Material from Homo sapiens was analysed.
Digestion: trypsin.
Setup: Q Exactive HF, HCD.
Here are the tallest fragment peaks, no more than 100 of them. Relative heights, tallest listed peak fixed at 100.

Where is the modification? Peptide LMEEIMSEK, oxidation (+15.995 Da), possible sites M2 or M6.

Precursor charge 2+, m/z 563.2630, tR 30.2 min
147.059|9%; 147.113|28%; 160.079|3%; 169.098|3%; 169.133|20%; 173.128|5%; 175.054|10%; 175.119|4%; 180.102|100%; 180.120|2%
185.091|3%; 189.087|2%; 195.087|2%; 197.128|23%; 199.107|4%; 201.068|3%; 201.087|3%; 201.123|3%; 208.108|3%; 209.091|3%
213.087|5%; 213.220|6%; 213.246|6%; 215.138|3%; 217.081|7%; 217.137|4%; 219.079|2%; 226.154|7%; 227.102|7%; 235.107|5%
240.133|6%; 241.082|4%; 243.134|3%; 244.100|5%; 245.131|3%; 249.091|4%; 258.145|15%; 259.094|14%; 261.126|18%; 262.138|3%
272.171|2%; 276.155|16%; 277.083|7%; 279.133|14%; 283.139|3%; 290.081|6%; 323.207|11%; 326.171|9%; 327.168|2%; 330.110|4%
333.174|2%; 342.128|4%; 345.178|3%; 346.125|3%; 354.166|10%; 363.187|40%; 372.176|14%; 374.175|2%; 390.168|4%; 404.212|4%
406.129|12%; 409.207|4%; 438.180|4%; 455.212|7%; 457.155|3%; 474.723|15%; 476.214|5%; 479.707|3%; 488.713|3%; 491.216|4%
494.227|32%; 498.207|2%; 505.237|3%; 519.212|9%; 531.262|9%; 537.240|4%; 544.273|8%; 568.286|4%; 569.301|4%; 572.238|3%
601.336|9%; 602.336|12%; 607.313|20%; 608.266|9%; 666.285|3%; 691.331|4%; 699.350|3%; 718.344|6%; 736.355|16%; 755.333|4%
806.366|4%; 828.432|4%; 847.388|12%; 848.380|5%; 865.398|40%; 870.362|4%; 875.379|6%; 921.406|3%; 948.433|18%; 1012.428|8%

It sits on M2: LM(+15.99)EEIMSEK. The ion evidence from y4 at 494.227, y5 at 607.313 and y7 at 865.398 matches a modified M2 and not a modification on M6.

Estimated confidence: confident, 99%
Fragment ions: {"147.113": "y1", "276.155": "y2", "363.187": "y3", "494.227": "y4", "607.313": "y5", "736.355": "y6", "865.398": "y7", "1012.428": "y8", "261.126": "b2", "390.168": "b3", "519.212": "b4", "258.145": "y2-H2O", "345.178": "y3-H2O", "476.214": "y4-H2O", "718.344": "y6-H2O", "847.388": "y7-H2O", "948.433": "y8-CH4SO", "498.207": "y8-NH3 2+", "197.128": "b2-CH4SO", "326.171": "b3-CH4SO", "455.212": "b4-CH4SO", "491.216": "a4", "531.262": "precursor-CH4SO 2+", "354.166": "internal EEI-H2O", "372.176": "internal EEI", "374.175": "internal EIM", "406.129": "internal M(+15.99)EE"}